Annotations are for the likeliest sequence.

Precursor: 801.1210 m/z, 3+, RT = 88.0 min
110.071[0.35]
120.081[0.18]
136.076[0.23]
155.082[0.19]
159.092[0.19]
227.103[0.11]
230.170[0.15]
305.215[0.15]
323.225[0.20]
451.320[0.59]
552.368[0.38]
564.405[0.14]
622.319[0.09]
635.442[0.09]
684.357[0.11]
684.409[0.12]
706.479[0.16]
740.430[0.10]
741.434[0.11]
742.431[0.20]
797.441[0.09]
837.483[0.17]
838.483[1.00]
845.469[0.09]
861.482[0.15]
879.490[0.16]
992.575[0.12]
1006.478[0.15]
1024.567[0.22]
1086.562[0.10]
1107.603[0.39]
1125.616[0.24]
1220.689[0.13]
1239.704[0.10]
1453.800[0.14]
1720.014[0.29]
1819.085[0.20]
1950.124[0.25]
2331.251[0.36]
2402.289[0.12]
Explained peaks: 451.320 y1 +K(tmtpro) | 552.368 y2 +T | 740.430 y4 +GM | 837.483 y5 +P | 1107.603 b10-NH3 | 1220.689 b11-NH3 | 110.071 immonium H | 136.076 immonium Y | 305.215 intact tag
Peptide: VYSPHVLNLTLVDLPGMTK(tmtpro)
Reliability: 60%

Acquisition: Sample origin: Rattus norvegicus. Recorded for this sample: material: hippocampus; time: young adult (8 weeks old at start); tmt mix: ethanol gavage and water gavage rats; fraction: 13. The protease here was trypsin. Measurements were performed with Q Exactive HF as the instrument.